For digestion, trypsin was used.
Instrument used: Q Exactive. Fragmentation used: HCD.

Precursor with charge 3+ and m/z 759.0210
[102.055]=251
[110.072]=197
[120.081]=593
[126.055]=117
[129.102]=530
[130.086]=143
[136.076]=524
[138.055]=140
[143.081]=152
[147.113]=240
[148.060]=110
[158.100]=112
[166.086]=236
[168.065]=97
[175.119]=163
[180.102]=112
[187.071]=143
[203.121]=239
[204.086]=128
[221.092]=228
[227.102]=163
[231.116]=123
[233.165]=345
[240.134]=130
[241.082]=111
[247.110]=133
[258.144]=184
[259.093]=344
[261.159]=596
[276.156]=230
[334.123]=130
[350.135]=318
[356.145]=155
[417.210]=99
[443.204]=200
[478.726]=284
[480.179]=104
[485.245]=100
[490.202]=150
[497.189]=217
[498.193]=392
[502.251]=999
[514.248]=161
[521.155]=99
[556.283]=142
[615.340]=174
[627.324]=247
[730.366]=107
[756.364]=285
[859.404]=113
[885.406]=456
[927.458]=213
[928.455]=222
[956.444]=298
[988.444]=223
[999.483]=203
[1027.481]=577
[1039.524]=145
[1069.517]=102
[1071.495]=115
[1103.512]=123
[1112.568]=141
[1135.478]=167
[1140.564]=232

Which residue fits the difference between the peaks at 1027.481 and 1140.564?
The residue matching the gap of 113.083 is leucine or isoleucine (L/I), residue mass 113.084.

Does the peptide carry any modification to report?
Yes, the peptide carries oxidation on M12.

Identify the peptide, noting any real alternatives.
RAQEAAEEAALM[Oxidation]EEDLPEEK (high, 99%)

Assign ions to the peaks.
m/z 102.055: Imm-E
m/z 129.102: y1-H2O
m/z 130.086: y1-NH3
m/z 147.113: y1
m/z 258.144: y2-H2O
m/z 276.156: y2
m/z 356.145: int. PEE
m/z 443.204: b8 2+
m/z 478.726: b9 2+
m/z 485.245: b4
m/z 502.251: y4
m/z 514.248: b10 2+
m/z 521.155: int. M[Oxidation]EED
m/z 556.283: b5
m/z 615.340: y5
m/z 627.324: b6
m/z 730.366: y6
m/z 756.364: b7
m/z 859.404: y7
m/z 885.406: b8
m/z 928.455: a9
m/z 956.444: b9
m/z 988.444: y8
m/z 999.483: a10
m/z 1027.481: b10
m/z 1112.568: a11
m/z 1135.478: y9
m/z 1140.564: b11

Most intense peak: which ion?
m/z 502.251: y4, the last 4 residues (PEEK), charge 1+.

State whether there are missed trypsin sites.
Cleavage was missed after R1, for a total of 1.

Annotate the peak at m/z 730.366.
The annotation at m/z 730.366 is y6, which stands for the last 6 residues (DLPEEK), charge 1+.

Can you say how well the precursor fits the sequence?
With a calculated m/z of 759.0180, the error comes to +4.0 ppm.